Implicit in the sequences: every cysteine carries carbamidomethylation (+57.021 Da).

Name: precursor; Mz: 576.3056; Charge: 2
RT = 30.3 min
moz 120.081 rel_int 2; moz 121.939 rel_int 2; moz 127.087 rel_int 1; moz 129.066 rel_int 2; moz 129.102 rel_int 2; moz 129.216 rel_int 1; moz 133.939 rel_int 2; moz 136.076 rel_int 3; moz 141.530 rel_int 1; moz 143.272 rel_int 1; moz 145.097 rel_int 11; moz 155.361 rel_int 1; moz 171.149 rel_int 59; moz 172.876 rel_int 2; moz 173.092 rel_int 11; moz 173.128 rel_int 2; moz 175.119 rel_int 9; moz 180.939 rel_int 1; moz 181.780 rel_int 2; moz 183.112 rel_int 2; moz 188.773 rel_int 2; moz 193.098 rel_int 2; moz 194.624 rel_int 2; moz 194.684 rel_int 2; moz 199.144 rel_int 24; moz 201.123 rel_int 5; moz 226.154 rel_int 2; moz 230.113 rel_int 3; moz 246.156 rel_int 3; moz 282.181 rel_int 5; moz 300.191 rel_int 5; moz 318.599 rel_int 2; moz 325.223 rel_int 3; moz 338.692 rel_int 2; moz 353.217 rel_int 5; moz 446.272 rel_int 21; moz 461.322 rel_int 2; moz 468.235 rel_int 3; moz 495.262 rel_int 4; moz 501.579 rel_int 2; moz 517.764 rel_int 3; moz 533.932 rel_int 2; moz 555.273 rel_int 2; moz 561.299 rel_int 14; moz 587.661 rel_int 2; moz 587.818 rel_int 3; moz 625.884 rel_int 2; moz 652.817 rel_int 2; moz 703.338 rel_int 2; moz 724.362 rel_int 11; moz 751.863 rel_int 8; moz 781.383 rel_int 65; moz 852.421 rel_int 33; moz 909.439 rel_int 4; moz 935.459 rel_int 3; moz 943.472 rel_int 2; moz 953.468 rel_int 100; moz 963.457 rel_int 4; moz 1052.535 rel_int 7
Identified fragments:
- y1 +R, 175.12
- y2 +A, 246.16
- y4 +SI, 446.27
- y5 +D, 561.30
- y6 +Y, 724.36
- y7 +G, 781.38
- y8 +A, 852.42
- y9 +T, 953.47
- y10 +V, 1052.54
- b2 +VV, 199.14
- b3 +T, 300.19
- y9-H2O, 935.46
- y9-H2O++, 468.24
- y10-H2O++, 517.76
- b3-H2O, 282.18
- b4-H2O, 353.22
- a2, 171.15
- AG internal, 129.07
- TA-CO internal, 145.10
- TA internal, 173.09
- VT-CO internal, 173.13
- VT-H2O internal, 183.11
- VT internal, 201.12
- TAG internal, 230.11
- Imm-Y, 136.08
Candidate: VVTAGYDSIAR
Confidence in the match: 99%
Close rivals: nothing close
Chemical formula: C50H82N14O17
Theoretical neutral mass: 1150.5982 Da
Precursor error: -1.4 ppm
Cleavages seen: 9 of 10
Precursor neutral mass: 1150.597 Da
Order not shown by the fragments: S8-I9

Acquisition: The peptides come from proteins digested with trypsin. Measurements were performed with Orbitrap Fusion as the instrument.